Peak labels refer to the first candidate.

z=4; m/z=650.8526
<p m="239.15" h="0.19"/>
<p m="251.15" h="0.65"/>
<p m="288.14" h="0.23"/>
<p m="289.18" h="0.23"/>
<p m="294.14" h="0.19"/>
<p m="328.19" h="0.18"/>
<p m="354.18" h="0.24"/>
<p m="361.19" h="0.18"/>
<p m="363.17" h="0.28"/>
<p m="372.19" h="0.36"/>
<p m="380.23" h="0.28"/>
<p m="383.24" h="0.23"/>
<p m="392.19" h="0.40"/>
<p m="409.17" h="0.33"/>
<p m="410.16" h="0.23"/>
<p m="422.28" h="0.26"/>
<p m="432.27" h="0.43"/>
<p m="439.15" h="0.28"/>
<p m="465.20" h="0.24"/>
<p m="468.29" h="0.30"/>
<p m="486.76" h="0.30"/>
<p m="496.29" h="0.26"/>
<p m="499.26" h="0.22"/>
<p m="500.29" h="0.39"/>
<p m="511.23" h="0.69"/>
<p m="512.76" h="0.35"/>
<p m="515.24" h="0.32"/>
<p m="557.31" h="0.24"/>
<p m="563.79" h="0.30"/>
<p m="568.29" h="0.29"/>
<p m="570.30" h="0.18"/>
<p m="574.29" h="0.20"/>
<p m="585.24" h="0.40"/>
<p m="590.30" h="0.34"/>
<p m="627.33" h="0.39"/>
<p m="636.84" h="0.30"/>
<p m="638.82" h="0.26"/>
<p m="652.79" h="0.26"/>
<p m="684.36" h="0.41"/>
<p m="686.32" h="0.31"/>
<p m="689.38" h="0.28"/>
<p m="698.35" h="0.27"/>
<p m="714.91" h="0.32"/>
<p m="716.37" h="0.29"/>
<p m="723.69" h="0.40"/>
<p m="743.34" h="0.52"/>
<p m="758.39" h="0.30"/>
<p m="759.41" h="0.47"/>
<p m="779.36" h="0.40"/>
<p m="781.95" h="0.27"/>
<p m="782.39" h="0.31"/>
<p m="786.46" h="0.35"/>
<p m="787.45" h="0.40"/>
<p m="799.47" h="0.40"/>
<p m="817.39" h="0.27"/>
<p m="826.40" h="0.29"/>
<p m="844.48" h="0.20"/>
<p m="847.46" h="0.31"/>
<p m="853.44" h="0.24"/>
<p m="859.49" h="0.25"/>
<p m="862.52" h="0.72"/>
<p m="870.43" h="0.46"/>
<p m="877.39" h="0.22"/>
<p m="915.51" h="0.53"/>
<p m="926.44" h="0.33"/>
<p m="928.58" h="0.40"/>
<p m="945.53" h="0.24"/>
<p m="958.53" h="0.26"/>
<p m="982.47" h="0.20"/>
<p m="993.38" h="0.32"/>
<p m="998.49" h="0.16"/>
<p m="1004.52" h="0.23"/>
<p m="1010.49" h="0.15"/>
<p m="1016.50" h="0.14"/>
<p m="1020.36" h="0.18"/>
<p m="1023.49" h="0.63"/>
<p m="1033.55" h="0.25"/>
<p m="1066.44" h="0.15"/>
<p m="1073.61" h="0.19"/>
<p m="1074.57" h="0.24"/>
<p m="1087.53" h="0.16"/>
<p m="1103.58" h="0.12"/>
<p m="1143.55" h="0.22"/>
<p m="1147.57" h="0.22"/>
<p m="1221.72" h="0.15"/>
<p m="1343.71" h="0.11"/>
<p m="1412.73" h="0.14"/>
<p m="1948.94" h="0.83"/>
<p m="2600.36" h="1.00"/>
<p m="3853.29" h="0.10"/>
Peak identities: 496.29 = y4, 383.24 = y7++ +LGV, 862.52 = y8 +P, 945.53 = y17++, 251.15 = b2 +HL, 511.23 = b4 +ME, 782.39 = b7 +LSA, 1010.49 = b9 +LD, 698.35 = b12++ +KQE, 787.45 = y14-NH3++, 2600.36 = precursor
Top hit: HLMELSALDKQEELTPLGVHLAR
Confidence: 0.90
Alternatives: n/a
PTMs: none
Formula: C114H190N32O35S
Calculated mass: 2599.3792 Da
Mass error: +0.8 ppm
Explained intensity: 18%
Cleavages seen: 9 of 22
Protein: ATP-dependent DNA/RNA helicase DHX36 (Dhx36, Q8VHK9)
Location: 666-688
Taxon: Mus musculus

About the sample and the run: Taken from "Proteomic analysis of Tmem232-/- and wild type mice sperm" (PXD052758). The sample under study is from Mus musculus. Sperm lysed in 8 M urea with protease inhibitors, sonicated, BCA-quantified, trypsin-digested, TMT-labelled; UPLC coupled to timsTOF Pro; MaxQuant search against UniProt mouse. Experimental condition: material: sperm from caudal epididymis; time: 8 weeks old; multiplexed genotypes: Tmem232 knockout and wild type. Proteins were subjected to digestion with trypsin. MS/MS acquired on timsTOF Pro. Note that fragments of known charge are reported as if singly charged.